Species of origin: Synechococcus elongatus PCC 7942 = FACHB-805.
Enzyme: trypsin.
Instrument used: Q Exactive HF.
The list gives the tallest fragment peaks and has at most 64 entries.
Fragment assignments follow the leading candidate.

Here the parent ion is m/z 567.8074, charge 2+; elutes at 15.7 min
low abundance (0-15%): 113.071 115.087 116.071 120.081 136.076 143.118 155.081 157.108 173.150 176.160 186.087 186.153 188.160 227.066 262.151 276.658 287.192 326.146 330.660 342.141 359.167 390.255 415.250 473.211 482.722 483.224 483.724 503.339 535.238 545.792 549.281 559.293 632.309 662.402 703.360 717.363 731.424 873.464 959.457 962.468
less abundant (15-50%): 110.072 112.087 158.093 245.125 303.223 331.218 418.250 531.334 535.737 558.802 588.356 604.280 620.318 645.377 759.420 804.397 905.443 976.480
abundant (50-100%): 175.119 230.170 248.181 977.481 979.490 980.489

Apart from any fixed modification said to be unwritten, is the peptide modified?
Yes, modified as follows: a TMT 6/10/11-plex tag on the N-terminus.

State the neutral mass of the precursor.
1133.600 Da, found by subtracting 1.00728 from the m/z and multiplying the difference by 2.

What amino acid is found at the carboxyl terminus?
R, arginine.

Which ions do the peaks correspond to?
112.087 imm. R-NH3, 157.108 y1-H2O, 158.093 y1-NH3, 175.119 y1, 230.170 cleaved tag, 245.125 y2-NH3, 262.151 y2, 303.223 a1, 331.218 b1, 359.167 y3-NH3, 390.255 a2, 418.250 b2, 473.211 y4-NH3, 503.339 a3, 531.334 b3, 558.802 precursor-H2O 2+, 559.293 precursor-NH3 2+, 588.356 b4, 604.280 y6, 645.377 b5, 717.363 y7, 731.424 a6, 759.420 b6, 804.397 y8, 873.464 b7

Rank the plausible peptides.
(+229.16)-TSLGGNNSR
Est. probability: 99%

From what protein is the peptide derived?
Phycobilisome rod linker polypeptide (Synpcc7942_1050, Q31PD9), residues 181 to 189; it is shared, with other genes numbering 1.

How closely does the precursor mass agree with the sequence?
The error is +0.9 ppm, given a calculated m/z of 567.8069.